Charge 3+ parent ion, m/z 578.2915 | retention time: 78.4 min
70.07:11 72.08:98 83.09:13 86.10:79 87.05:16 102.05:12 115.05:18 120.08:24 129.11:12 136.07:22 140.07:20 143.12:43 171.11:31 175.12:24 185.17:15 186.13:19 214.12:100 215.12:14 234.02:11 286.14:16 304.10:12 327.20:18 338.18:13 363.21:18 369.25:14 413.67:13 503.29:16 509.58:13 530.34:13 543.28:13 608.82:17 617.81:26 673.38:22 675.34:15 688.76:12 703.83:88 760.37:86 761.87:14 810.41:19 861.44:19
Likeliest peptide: [Carbamyl]-AVLGDMELDDTLNKR
Chance of being right: 80%
Precursor neutral mass: 1731.853 Da
Fragment annotation:
  72.08 imm(V)
  86.10 imm(L/I)
  87.05 a1
  102.05 imm(E)
  115.05 b1
  129.11 imm(R)
  143.12 int LG-CO
  171.11 int LG
  175.12 y1
  186.13 a2
  214.12 b2
  286.14 int LGD
  304.10 int GDM
  327.20 b3
  530.34 y4
  543.28 y9-H2O^2
  617.81 y10^2
  703.83 y12^2
  760.37 y13^2
  861.44 y7

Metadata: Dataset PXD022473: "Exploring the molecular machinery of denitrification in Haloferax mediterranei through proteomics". The specimen is from Haloferax mediterranei ATCC 33500. Recorded for this sample: strain: R-4 (ATCC 33500); material: membrane fraction (detergent micelles); genotype: wild type; treatment: anaerobic with 50 mM nitrate (denitrifying); time: 6 days anaerobic incubation; medium: 20% salt water with 0.5% yeast extract; extract: Triton X-100 solubilised membrane proteins; method: reversed-phase peptide LC, positive ESI QTOF, Auto MS/MS. Digestion protease: trypsin. The data were collected using CID fragmentation.